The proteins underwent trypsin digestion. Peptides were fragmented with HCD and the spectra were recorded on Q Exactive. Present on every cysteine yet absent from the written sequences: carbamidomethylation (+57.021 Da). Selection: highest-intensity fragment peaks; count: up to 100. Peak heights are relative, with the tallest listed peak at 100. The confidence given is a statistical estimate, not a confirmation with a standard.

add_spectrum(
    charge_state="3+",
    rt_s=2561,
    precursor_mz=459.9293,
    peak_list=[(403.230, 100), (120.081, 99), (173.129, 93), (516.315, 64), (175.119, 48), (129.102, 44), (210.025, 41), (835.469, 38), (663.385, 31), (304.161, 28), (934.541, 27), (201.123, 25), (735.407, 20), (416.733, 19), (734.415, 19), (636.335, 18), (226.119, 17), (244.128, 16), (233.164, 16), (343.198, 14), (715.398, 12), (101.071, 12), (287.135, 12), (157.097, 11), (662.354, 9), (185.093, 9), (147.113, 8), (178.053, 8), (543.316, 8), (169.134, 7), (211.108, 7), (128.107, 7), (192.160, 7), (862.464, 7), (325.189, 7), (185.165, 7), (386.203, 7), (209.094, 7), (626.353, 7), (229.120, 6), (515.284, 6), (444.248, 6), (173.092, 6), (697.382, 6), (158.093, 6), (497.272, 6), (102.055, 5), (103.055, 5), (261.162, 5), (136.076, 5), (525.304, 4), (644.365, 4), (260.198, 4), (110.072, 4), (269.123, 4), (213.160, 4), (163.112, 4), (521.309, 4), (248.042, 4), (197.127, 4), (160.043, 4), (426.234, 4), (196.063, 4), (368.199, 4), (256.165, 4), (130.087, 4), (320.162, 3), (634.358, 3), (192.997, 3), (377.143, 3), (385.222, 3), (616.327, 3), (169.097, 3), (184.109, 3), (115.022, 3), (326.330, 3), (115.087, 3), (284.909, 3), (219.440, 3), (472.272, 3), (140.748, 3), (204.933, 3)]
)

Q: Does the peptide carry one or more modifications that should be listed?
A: Modifications to report: none.

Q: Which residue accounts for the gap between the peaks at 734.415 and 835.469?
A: The distance between the peaks is 101.054, which fits the residue mass of threonine (T), 101.048.

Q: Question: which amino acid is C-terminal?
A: It is arginine (R).

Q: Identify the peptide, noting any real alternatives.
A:
#1 TVDKVTAFIVER, confident

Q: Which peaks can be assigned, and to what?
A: 102.055: Imm-E, 120.081: Imm-F, 158.093: y1-NH3, 173.092: internal TA, 173.129: a2, 175.119: y1, 185.165: internal IV-CO, 201.123: b2, 211.108: internal VE-H2O, 213.160: internal IV, 229.120: internal VE, 233.164: internal FI-CO, 244.128: internal DK, 261.162: internal FI, 287.135: y2-NH3, 304.161: y2, 320.162: internal TAF, 343.198: internal VDK, 385.222: y3-H2O, 386.203: y3-NH3, 403.230: y3, 426.234: b4-H2O, 444.248: b4, 516.315: y4, 525.304: b5-H2O, 543.316: b5, 626.353: b6-H2O, 644.365: b6, 663.385: y5, 697.382: b7-H2O, 715.398: b7, 734.415: y6, 835.469: y7, 862.464: b8, 934.541: y8